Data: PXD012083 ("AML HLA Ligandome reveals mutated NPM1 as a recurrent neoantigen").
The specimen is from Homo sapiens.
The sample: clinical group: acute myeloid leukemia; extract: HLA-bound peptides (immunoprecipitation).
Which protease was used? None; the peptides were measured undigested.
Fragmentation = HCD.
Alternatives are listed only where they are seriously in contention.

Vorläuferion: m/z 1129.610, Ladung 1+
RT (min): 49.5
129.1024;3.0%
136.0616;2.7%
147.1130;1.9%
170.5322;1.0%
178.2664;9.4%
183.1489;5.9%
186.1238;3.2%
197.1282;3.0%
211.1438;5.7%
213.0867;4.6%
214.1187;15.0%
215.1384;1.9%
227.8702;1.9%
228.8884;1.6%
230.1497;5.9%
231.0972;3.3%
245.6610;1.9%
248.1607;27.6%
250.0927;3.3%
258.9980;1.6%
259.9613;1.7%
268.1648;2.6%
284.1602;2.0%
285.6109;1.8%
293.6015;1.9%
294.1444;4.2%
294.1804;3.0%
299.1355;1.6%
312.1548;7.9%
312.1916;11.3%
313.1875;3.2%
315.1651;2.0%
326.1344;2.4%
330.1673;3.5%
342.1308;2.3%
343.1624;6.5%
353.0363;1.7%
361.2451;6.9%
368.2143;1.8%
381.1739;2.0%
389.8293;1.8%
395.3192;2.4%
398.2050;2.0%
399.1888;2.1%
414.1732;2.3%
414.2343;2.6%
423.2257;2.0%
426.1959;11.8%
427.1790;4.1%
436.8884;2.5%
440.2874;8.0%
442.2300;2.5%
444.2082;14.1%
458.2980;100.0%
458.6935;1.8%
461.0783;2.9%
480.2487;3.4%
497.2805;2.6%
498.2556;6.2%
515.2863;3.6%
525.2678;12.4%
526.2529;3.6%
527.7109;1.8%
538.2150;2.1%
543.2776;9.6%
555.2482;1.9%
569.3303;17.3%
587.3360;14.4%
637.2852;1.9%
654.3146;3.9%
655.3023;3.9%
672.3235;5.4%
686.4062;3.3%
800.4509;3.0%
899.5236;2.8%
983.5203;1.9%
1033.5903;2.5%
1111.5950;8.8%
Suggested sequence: ETVNVEPLTK
Confidence: confident
PTMs: none
Formula: C49H84N12O18
Share of listed intensity explained: 73%
Source protein: Dynactin subunit 1 (DCTN1, Q14203)
Location: 713-722
Organism: Homo sapiens
Neutral mass: 1128.603 Da
Stretches of unproven order: E1-T2
Identified fragments:
  129.1024 y1-18
  147.1130 y1
  183.1489 internal PL-28
  186.1238 internal VN-28
  197.1282 internal LT-18
  211.1438 internal PL
  214.1187 internal VN
  215.1384 internal LT
  230.1497 y2-18
  231.0972 b2
  248.1607 y2
  294.1804 internal PLT-18
  312.1916 internal PLT
  313.1875 internal VNV
  315.1651 internal TVN
  330.1673 b3
  343.1624 internal NVE
  361.2451 y3
  414.2343 internal TVNV
  440.2874 y4-18
  442.2300 internal VNVE
  444.2082 b4
  458.2980 y4
  515.2863 a5
  525.2678 b5-18
  526.2529 b5-17
  543.2776 b5
  569.3303 y5-18
  587.3360 y5
  654.3146 b6-18
  655.3023 b6-17
  672.3235 b6
  686.4062 y6
  800.4509 y7
  899.5236 y8
  983.5203 b9
  1111.5950 precursor-18